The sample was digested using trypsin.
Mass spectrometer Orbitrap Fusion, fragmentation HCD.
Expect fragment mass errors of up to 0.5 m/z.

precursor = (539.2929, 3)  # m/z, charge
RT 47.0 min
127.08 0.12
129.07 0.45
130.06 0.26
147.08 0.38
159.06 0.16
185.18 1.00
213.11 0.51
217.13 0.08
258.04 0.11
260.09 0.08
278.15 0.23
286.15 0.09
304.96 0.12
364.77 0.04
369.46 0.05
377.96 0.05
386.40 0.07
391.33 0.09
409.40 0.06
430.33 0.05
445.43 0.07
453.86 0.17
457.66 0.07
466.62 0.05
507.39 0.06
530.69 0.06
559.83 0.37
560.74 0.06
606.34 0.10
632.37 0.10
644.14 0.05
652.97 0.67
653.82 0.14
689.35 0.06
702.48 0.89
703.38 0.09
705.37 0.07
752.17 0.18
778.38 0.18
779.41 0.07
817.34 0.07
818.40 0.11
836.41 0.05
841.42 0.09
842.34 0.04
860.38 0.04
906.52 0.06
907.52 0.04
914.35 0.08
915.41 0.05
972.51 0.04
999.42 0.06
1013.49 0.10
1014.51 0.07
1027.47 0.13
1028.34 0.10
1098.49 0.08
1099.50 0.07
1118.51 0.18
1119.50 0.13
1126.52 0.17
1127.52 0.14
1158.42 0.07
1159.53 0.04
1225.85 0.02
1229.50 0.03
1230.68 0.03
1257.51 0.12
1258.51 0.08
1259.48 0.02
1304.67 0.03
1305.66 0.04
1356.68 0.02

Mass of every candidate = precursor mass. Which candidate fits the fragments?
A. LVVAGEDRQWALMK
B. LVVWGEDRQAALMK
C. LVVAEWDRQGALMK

Chosen: B (LVVWGEDRQAALMK). Matched b and y ions by option: 10 for A, 14 for B and 10 for C.

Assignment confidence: high, 99%
Peaks accounted for:
y1: 147.08
y2: 278.15
y7: 817.34
y7 2+: 409.40
y8 2+: 466.62
y10: 1118.51
y10 2+: 559.83
y11: 1304.67
y11 2+: 652.97
y12 2+: 702.48
y13 2+: 752.17
b2: 213.11
y1-H2O: 129.07
y2-H2O: 260.09
a2: 185.18
y3 or b7-H2O 2+: 391.33
imm(W): 159.06
y10 isotope: 1119.50